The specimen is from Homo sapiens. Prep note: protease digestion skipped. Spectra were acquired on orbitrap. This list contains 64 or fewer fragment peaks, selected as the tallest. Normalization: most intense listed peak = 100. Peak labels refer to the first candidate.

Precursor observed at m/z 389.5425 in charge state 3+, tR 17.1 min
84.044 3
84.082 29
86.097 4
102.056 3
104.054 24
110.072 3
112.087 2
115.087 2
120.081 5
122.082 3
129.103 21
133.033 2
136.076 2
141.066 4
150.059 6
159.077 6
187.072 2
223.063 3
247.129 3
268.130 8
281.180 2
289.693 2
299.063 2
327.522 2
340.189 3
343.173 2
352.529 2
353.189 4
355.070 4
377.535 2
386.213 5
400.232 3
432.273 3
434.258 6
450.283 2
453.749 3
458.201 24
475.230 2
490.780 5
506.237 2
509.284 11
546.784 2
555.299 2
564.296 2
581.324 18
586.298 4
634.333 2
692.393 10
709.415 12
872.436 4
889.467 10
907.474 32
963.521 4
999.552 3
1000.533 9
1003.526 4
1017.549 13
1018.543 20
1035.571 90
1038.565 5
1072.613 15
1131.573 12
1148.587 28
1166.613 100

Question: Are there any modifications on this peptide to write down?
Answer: Modifications to report: none.

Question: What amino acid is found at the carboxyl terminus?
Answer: It is methionine (M).

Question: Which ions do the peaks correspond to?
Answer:
immonium E-H2O 84.044
immonium K-NH3 84.082
immonium E 102.056
immonium M 104.054
immonium R-NH3 112.087
immonium F 120.081
y_1 150.059
a_2 159.077
b_2 187.072
y_7+++ 327.522
b_3 343.173
int RDK 400.232
int KFR 432.273
y_3 434.258
b_4 458.201
y_7++ 490.780
b_8++ 509.284
y_8-NH3++ 546.784
y_8++ 555.299
y_4-NH3 564.296
y_4 581.324
b_5 586.298
y_5-NH3 692.393
y_5 709.415
b_7-NH3 872.436
b_7 889.467
y_7-NH3 963.521
b_8-H2O 999.552
b_8-NH3 1000.533
prec 1166.613

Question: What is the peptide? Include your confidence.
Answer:
  GERDKFRKM: very high, 99%